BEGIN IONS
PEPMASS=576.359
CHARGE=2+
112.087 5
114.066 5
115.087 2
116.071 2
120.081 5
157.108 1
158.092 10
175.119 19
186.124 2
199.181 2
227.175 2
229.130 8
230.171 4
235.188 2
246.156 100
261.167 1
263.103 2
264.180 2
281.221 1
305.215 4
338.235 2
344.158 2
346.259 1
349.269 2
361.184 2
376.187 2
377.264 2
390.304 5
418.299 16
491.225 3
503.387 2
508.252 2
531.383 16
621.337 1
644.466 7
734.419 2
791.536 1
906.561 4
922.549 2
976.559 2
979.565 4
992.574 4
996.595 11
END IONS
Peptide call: (tmtpro)-LIIFDAR
Confidence: 0.99
PTMs: a TMTpro tag on the N-terminus
Elemental formula: C48[13C]7H91N11[15N]2O13
Calculated mass: 1150.7035 Da
Explained intensity: 82%
Protein: Phosphatidylinositol-3-phosphate phosphatase MTMR1 (MTMR1, Q13613)
Order not fixed by the main ion series: none
Peak identities: [(112.087, "R-NH3 immonium"), (120.081, "F immonium"), (157.108, "y1-H2O"), (158.092, "y1-NH3"), (175.119, "y1"), (199.181, "internal II-CO"), (227.175, "internal II"), (229.130, "y2-NH3"), (246.156, "y2"), (263.103, "internal FD"), (305.215, "whole tag"), (344.158, "y3-NH3"), (361.184, "y3"), (376.187, "internal IFD"), (390.304, "a1"), (418.299, "b1"), (491.225, "y4-NH3"), (503.387, "a2"), (508.252, "y4"), (531.383, "b2"), (621.337, "y5"), (644.466, "b3"), (734.419, "y6"), (791.536, "b4"), (906.561, "b5")]

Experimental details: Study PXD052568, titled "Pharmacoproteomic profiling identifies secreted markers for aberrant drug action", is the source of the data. Origin (species): Homo sapiens. Experimental condition: strain: HepaRG. Cleaved with trypsin.